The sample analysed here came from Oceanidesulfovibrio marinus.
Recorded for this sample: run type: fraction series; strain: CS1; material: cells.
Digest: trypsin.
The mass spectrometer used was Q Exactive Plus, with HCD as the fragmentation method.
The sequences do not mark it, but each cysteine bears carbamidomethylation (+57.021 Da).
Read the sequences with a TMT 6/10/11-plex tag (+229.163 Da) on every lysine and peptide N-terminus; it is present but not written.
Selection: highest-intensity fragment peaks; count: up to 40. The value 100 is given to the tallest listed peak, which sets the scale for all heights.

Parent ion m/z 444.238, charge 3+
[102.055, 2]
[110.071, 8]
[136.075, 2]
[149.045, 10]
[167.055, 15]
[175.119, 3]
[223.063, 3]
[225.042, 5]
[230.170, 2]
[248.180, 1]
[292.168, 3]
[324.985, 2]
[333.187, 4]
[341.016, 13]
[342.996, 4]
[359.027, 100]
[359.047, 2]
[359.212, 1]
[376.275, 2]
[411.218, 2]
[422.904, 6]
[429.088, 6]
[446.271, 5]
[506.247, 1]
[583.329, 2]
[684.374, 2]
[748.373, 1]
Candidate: EM(+15.99)LEHLTGR, good
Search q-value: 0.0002
Protein match: Uncharacterized protein (DQK91_02315, A0A6P1ZLU3)
Location: 31-39
Neutral mass: 1329.692 Da
Order not fixed by the main ion series: L3-E4, T7-G8
Annotated peaks:
* 102.055 = E immonium
* 110.071 = H immonium
* 175.119 = y1
* 230.170 = cleaved tag
* 292.168 = y5^2+
* 333.187 = y3
* 359.212 = b1
* 422.904 = precursor-CH4SO^3+
* 446.271 = y4
* 506.247 = b2
* 583.329 = y5
* 684.374 = b4-CH4SO
* 748.373 = b4